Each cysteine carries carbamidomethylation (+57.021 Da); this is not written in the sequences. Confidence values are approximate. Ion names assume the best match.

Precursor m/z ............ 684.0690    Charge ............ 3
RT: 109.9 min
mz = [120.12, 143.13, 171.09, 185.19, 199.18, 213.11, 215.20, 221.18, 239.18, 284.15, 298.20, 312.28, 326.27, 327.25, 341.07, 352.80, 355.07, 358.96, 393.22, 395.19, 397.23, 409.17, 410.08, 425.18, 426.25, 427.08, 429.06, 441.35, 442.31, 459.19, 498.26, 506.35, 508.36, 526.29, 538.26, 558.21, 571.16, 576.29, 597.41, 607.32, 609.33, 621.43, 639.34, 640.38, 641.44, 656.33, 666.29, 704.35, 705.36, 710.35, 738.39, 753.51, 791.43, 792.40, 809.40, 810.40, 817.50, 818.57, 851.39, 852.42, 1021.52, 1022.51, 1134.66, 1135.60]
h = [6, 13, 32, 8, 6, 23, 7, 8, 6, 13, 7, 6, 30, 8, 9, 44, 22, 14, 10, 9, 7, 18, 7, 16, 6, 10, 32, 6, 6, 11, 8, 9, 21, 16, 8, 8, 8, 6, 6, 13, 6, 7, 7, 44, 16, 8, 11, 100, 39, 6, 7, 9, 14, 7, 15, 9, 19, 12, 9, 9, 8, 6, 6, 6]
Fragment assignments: 393.22 is y3, 506.35 is y4, 607.32 is y5, 704.35 is y6, 352.80 is y6 2+, 817.50 is y7, 409.17 is y7 2+, 621.43 is y11 2+, 171.09 is b2, 284.15 is b3, 609.33 is b6, 710.35 is b7, 809.40 is b8, 1021.52 is b10, 1134.66 is b11, 791.43 is b8-H2O, 143.13 is a2, 705.36 is y6 iso1, 792.40 is b8-H2O iso1, 810.40 is b8 iso1, 818.57 is y7 iso1, 1022.51 is b10 iso1
Ranked matches: {"AVLPDLTVPDLVIPTLM(+15.99)VK": 0.50, "AVIPDLTVPDLVIPTLM(+15.99)VK": 0.50}
These differ only by I and L, which have the same mass.

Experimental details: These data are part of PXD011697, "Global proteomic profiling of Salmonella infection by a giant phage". organism=Salmonella phage SPN3US. Sample conditions: material: cells; medium: M9CA medium with glucose. Protein digestion was performed with trypsin. MS used: Orbitrap Fusion Lumos. MS2 resolution: low (0.5 m/z tolerance).